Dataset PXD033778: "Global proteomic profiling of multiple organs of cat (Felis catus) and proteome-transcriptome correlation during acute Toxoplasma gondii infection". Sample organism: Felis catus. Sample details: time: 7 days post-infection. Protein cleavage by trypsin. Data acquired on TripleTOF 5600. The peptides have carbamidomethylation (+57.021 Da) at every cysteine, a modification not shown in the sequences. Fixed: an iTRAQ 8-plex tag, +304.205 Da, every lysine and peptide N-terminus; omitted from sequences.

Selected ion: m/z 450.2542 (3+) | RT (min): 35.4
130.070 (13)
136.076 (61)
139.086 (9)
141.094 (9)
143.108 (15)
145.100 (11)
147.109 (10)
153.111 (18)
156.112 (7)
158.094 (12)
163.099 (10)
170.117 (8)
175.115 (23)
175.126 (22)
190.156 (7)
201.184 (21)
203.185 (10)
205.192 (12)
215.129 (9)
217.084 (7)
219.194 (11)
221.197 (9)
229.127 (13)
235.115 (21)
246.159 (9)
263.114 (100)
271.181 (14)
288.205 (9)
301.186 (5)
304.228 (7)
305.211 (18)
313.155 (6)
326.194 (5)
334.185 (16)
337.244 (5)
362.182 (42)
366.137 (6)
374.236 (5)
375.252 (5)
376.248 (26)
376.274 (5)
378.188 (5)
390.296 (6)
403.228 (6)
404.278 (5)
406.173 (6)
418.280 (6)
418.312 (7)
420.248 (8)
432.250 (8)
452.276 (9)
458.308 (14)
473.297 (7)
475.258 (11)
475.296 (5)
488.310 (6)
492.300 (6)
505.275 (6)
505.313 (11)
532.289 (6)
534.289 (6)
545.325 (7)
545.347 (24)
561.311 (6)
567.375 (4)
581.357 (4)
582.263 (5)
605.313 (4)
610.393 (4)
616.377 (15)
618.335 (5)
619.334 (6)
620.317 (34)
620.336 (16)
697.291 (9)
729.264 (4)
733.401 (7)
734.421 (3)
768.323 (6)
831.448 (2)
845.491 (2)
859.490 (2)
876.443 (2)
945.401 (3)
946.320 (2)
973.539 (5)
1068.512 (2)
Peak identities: 158.094 [y1-NH3], 271.181 [y2-NH3], 288.205 [y2], 305.211 [tag ion], 376.248 [b1], 458.308 [y4], 545.347 [y5], 616.377 [y6], 620.317 [b3], 733.401 [b4], 973.539 [y9]
Best candidate: AEDLASGILR (confident, 99%)
Modifications: only the fixed ones; Chemical formula: C51[13C]7H101N16[15N]O19; Backbone bonds with an ion: 6 of 9; Source protein: Bromo domain-containing protein (ATAD2B, A0ABI7WZW5); Location: 367-376; Precursor neutral mass: 1347.741 Da; Order taken from the database: E2-D3, G7-I8, L9-R10